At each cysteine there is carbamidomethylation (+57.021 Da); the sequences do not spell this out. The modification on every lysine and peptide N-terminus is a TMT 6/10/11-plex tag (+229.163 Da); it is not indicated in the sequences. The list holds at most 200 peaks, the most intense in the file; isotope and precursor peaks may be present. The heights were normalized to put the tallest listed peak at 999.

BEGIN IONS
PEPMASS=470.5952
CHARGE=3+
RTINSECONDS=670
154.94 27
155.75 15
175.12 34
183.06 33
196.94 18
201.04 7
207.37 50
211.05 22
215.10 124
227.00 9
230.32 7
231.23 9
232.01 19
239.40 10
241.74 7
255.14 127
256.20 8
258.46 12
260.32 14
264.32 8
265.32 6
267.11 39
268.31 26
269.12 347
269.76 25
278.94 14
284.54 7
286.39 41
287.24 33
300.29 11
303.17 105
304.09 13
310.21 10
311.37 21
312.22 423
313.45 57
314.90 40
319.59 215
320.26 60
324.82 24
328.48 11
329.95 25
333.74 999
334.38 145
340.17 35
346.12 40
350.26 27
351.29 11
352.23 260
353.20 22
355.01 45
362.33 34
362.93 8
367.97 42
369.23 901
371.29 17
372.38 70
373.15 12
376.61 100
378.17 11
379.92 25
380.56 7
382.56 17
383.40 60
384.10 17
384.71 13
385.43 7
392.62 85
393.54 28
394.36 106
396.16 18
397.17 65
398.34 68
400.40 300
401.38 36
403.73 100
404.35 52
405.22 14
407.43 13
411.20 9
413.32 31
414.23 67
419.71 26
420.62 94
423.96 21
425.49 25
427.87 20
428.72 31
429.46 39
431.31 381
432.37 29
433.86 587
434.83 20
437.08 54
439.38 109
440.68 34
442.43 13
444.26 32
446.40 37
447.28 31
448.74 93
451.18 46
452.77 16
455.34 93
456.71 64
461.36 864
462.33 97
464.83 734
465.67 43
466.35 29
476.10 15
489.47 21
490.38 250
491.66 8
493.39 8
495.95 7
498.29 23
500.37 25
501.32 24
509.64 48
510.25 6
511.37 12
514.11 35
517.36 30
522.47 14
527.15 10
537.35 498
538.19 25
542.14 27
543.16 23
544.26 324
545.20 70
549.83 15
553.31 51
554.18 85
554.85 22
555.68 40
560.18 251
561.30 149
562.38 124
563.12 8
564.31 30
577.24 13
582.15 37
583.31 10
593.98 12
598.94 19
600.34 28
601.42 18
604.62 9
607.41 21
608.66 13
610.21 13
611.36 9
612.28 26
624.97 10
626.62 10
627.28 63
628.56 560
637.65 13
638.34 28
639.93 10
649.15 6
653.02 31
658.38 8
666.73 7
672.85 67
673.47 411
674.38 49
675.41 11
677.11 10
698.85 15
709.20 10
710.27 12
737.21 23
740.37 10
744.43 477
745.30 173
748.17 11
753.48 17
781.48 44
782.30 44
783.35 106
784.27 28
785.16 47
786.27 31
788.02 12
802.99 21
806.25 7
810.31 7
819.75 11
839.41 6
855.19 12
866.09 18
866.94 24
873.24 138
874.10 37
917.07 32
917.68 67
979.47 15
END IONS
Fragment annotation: y1 +R = 175.12, y2 +Q = 303.17, y3 +Q = 431.31, y4 +L = 544.26, y5 +E = 673.47, y6 +A = 744.43, y7 +E = 873.24, b2 +GL = 400.40, b3 +H = 537.35, b3(2+) = 269.12, b4(2+) +E = 333.74, b5(2+) +A = 369.23, b6(2+) +E = 433.86, b7(2+) +L = 490.38, b8(2+) or y9-17(2+) = 554.18, prec-18(3+) = 464.83, b2+i = 401.38, y3+i = 432.37, b3+i = 538.19, y4+i = 545.20, y5+i = 674.38, y6+i = 745.30, y7+i = 874.10
Ranked matches:
1) GLHEAELQQR, 0.99
Monoisotopic mass: 1408.7626 Da | Precursor mass error: +0.9 ppm | Explained intensity: 47% | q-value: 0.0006 | Protein: Centrosomal protein of 131 kDa (Cep131, Q62036) | Position in protein: 708-717 | Protein's organism: Mus musculus | Precursor neutral mass: 1408.764 Da

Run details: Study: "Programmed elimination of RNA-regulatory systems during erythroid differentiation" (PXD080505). The study covers Homo sapiens and Mus musculus. Sample conditions: material: sorted blood reticulocytes; method: TMT multiplexed, SPS-MS3 with FAIMS; fraction: BPRP fraction 08. Cleaved with trypsin. Fragmentation | CID. MS2 resolution: low (0.5 m/z tolerance).